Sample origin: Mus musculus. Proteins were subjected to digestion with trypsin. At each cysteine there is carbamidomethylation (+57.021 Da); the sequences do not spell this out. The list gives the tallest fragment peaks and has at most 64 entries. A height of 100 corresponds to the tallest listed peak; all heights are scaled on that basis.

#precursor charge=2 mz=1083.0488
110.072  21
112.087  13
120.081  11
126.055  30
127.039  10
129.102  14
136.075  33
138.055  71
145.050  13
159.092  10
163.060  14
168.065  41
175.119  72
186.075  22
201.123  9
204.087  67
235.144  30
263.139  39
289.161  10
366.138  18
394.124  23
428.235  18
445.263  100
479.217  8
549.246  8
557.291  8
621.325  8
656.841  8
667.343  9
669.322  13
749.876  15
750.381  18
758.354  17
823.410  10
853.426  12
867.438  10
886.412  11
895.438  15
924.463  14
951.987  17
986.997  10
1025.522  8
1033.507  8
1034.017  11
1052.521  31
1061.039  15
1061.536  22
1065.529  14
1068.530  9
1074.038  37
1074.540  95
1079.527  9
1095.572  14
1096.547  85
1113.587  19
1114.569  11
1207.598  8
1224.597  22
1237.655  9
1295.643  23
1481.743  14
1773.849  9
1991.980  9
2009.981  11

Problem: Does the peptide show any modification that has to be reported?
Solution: Negative.

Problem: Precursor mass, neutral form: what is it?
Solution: A neutral mass of 2164.083 Da follows from (m/z − 1.00728) × 2.

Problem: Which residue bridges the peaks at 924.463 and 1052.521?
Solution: The gap is 128.058, which matches glutamine (Q), residue mass 128.059.

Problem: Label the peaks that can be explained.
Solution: 175.119 -> y1 +R; 445.263 -> y3 +NR; 1113.587 -> y9; 557.291 -> y9 2+; 621.325 -> y10 2+ +Q; 656.841 -> y11 2+ +A; 749.876 -> y12 2+ +W; 823.410 -> y13 2+ +F; 895.438 -> y15 2+ +GS; 951.987 -> y16 2+ +I; 1033.507 -> y17 2+ +Y; 263.139 -> b2 +VY; 667.343 -> b6; 853.426 -> b7 +W; 924.463 -> b8 +A; 1052.521 -> b9 +Q; 428.235 -> y3-NH3; 758.354 -> y6-NH3; 886.412 -> y7-NH3; 1095.572 -> y9-H2O; 1096.547 -> y9-NH3; 1224.597 -> y10-NH3; 1295.643 -> y11-NH3; 1481.743 -> y12-NH3; 986.997 -> b17-H2O 2+; 235.144 -> a2; 1074.038 -> prec-H2O 2+; 1074.540 -> prec-NH3 2+; 669.322 -> internal PLQNTD; 112.087 -> imm. R-NH3; 120.081 -> imm. F; 136.075 -> imm. Y; 159.092 -> imm. W; 750.381 -> y12 2+ isotope; 1034.017 -> y17 2+ isotope

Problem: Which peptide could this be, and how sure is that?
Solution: VYIGSFWAQPLQNTDNRR
Conf.: 0.99